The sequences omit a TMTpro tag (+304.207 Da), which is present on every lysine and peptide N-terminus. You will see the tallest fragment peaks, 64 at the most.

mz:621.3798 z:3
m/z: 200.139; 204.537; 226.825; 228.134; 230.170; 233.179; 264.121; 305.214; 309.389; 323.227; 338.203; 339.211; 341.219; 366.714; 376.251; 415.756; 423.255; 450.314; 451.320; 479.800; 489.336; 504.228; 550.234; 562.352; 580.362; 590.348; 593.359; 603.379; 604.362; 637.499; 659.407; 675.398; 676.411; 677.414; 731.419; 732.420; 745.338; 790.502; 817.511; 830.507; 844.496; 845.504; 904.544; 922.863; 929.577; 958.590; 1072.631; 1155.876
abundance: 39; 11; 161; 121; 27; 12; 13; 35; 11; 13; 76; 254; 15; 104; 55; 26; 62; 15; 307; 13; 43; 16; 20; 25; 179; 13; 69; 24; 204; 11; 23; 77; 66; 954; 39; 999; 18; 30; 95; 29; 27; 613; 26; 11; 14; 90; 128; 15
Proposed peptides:
#1 ALDAGILNIPEK (99%)
Modifications: only the fixed ones
Molecular formula: C72[13C]14H146N16[15N]4O24
Theoretical neutral mass: 1861.1170 Da
Precursor mass error: +0.3 ppm
Share of listed intensity explained: 82%
Organism: Bdellovibrio bacteriovorus
Measured neutral mass: 1861.118 Da
Order not fixed by the main ion series: none
Peak labels:
451.32 → y(1)
580.36 → y(2)
677.41 → y(3)
339.21 → y(3)++
790.50 → y(4)
904.54 → y(5)
376.25 → b(1)
489.34 → b(2)
604.36 → b(3)
675.40 → b(4)
732.42 → b(5)
845.50 → b(6)
958.59 → b(7)
1072.63 → b(8)
562.35 → y(2)-H2O
659.41 → y(3)-H2O
817.51 → a(6)
200.14 → internal-LN-CO
228.13 → internal-LN
341.22 → internal-ILN
305.21 → cleaved tag

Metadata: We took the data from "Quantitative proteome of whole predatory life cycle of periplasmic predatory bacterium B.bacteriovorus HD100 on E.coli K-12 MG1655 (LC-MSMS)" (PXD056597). The biological source of the sample is Bdellovibrio bacteriovorus HD100. The digest was prepared with trypsin. The instrument was Orbitrap Fusion Lumos.